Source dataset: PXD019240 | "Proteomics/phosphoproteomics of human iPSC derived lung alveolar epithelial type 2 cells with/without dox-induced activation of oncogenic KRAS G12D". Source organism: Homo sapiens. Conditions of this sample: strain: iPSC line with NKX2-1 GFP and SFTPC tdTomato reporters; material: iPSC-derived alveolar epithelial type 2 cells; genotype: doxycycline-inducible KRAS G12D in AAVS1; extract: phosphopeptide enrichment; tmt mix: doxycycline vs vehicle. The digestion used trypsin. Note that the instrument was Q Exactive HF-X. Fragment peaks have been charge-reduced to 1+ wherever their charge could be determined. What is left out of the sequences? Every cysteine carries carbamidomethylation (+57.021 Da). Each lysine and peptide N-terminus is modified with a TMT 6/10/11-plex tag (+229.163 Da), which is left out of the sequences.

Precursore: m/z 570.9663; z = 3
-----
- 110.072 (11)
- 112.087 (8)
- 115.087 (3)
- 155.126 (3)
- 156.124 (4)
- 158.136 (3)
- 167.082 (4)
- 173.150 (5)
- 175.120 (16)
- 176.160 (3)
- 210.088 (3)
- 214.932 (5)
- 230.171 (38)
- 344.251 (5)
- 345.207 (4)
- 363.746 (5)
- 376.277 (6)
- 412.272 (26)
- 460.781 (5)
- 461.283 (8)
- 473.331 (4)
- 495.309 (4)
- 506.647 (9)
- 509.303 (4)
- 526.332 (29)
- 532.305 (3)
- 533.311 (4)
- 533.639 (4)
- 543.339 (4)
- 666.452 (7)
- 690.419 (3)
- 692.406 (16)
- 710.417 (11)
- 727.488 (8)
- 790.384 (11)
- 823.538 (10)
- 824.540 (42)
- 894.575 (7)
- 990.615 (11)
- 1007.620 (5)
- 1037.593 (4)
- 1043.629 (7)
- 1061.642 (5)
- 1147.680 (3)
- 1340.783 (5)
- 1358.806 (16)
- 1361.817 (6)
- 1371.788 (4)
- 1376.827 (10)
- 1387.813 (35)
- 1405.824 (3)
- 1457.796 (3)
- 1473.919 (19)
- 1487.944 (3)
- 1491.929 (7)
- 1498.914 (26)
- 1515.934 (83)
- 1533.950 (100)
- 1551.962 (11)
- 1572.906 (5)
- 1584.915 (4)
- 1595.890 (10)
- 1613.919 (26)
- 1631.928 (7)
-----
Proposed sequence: RAS(ph)PS(ph)PPPKR
ID confidence: 90%
Alternative assignments: nothing close
Measured neutral mass: 1709.877 Da
Matched peaks:
112.087 → imm(R-NH3)
175.120 → y1
230.171 → whole tag
363.746 → y4^2
412.272 → y5^2
495.309 → y7-H3PO4^2
526.332 → b3-H3PO4
790.384 → b5-H3PO4
823.538 → y5